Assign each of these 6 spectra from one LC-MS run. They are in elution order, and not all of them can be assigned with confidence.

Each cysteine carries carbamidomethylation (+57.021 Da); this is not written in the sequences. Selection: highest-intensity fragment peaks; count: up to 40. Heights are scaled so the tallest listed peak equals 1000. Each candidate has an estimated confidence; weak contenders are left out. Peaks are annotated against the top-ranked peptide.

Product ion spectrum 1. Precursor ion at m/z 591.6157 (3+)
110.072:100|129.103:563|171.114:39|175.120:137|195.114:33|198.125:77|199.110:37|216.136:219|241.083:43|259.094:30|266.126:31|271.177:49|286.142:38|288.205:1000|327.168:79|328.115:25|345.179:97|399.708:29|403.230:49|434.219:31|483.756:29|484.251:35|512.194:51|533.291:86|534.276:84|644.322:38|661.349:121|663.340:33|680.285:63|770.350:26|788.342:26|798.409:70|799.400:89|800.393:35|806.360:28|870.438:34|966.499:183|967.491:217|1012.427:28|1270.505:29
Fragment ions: 175.120 (y1), 288.205 (y2), 403.230 (y3), 534.276 (y4), 799.400 (y6), 870.438 (y7), 967.491 (y8), 484.251 (y8^2), 216.136 (b2), 345.179 (b3), 806.360 (b8), 271.177 (y2-NH3), 770.350 (y14-H2O^2), 198.125 (b2-H2O), 199.110 (b2-NH3), 327.168 (b3-H2O), 788.342 (b8-H2O), 241.083 (internal EE-H2O), 259.094 (internal EE), 266.126 (internal HQ), 434.219 (internal PAHQ), 512.194 (internal HQMN[Deamidated]), 680.285 (internal PAHQMN[Deamidated]), 110.072 (immonium H)
ID: SKEESSGTPAHQMN[Deamidated]LR
Certainty: good
Bonds covered: 9 of 15 | Protein's organism: Homo sapiens | Neutral mass: 1771.825 Da | Order not shown by the fragments: S1-K2, E4-T8, H11-Q12

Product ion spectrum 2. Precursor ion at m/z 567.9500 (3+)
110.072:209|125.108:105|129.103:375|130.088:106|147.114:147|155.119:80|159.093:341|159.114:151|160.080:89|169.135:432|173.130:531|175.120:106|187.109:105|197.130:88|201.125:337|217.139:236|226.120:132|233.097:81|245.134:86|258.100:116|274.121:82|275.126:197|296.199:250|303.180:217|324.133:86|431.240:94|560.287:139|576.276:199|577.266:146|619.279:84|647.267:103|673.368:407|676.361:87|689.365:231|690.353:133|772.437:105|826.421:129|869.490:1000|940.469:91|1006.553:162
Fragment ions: 175.120 (y1), 303.180 (y2), 431.240 (y3), 560.287 (y4), 673.368 (y5), 772.437 (y6), 869.490 (y7), 1006.553 (y8), 187.109 (b2), 159.114 (a2), 324.133 (internal ADH), 110.072 (immonium H), 159.093 (immonium W)
ID: VSWADHHPVLQ[Deamidated]QQR
Certainty: fair
Close rivals: VSWADHHPVLQQ[Deamidated]QR (speculative)
Protein's organism: Homo sapiens | Neutral mass: 1700.828 Da

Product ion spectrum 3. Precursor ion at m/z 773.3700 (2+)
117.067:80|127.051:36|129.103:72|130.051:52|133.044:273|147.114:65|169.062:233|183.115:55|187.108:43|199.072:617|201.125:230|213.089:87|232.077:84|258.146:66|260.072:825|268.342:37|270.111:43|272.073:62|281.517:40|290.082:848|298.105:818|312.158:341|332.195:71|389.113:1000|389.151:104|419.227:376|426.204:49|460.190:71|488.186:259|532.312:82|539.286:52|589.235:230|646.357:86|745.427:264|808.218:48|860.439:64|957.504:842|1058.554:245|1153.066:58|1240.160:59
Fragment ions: 147.114 (y1), 332.195 (y3), 419.227 (y4), 532.312 (y5), 646.357 (y6), 745.427 (y7), 957.504 (y9), 1058.554 (y10), 260.072 (b2), 389.113 (b3), 488.186 (b4), 589.235 (b5), 129.103 (y1-H2O), 258.146 (y2-NH3), 232.077 (a2), 460.190 (a4), 183.115 (internal VT-H2O), 201.125 (internal VT), 213.089 (internal PD), 272.073 (internal CE-H2O), 290.082 (internal CE), 312.158 (internal PDV), 389.151 (internal CEV), 426.204 (internal PDVN), 539.286 (internal PDVNI), 133.044 (immonium C(cam))
ID: [Acetyl]-GCEVTPDVNISGQK
Certainty: firm
Bonds covered: 10 of 13 | Protein's organism: Homo sapiens | Neutral mass: 1544.725 Da | Order not shown by the fragments: G1-C2, P6-D7, G12-Q13

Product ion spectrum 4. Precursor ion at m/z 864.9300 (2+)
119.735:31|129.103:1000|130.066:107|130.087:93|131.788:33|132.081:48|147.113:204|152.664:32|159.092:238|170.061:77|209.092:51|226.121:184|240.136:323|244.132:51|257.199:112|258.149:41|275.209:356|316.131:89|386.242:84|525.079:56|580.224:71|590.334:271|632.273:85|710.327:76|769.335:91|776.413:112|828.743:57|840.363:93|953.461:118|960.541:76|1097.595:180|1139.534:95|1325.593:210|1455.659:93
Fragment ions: 147.113 (y1), 275.209 (y2), 590.334 (y4), 776.413 (y5), 960.541 (y7), 1097.595 (y8), 244.132 (b2), 632.273 (b5), 769.335 (b6), 840.363 (b7), 953.461 (b8), 1139.534 (b9), 1325.593 (b10), 129.103 (y1-H2O), 130.087 (y1-NH3), 257.199 (y2-H2O), 386.242 (y3-H2O), 226.121 (b2-H2O), 316.131 (internal WE), 159.092 (immonium W)
ID: KDWSDHALWWEKK
Certainty: firm
Bonds covered: 9 of 12 | Protein's organism: Homo sapiens | Neutral mass: 1727.845 Da | Order not shown by the fragments: K1-D2, W3-D5

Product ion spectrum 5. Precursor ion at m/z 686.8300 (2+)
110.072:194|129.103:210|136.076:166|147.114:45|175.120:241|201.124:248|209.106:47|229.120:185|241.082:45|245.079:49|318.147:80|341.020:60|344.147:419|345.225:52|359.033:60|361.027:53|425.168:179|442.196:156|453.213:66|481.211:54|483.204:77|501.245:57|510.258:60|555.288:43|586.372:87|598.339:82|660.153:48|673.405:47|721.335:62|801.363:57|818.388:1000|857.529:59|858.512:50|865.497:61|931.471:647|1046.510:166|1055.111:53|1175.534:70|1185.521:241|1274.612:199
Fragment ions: 175.120 (y1), 501.245 (y3), 721.335 (y5), 818.388 (y6), 931.471 (y7), 1046.510 (y8), 442.196 (b4), 801.363 (y6-NH3), 425.168 (b4-NH3), 201.124 (internal DL-CO), 229.120 (internal DL), 318.147 (internal PGY), 481.211 (internal PGYY), 136.076 (immonium Y)
ID: [Acetyl]-GVQDLPGYYYR
Certainty: good
Bonds covered: 6 of 10 | Protein's organism: Homo sapiens | Neutral mass: 1371.645 Da | Order not shown by the fragments: G1-Q3, G7-Y8

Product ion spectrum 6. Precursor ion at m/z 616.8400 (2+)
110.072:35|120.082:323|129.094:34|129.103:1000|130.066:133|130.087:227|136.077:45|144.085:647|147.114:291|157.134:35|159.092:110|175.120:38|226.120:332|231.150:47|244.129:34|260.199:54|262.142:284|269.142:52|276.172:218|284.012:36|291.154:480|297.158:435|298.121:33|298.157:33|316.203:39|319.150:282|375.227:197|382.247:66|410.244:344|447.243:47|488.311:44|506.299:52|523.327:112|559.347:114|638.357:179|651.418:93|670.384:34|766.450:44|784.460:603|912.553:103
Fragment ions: 147.114 (y1), 262.142 (y2), 375.227 (y3), 488.311 (y4), 559.347 (y5), 784.460 (y7), 912.553 (y8), 129.103 (y1-H2O), 130.087 (y1-NH3), 244.129 (y2-H2O), 670.384 (y6-NH3), 766.450 (y7-H2O), 297.158 (internal PQA), 410.244 (internal PQAL), 523.327 (internal PQALL), 638.357 (internal PQALLD), 120.082 (immonium F)
ID: [Acetyl]-MFKPQALLDK
Certainty: firm
Bonds covered: 7 of 9 | Protein's organism: Homo sapiens | Neutral mass: 1231.665 Da | Order not shown by the fragments: M1-F2, P4-Q5

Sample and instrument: The biological source of the sample is Homo sapiens. Protease used: trypsin. Fragmentation type: HCD.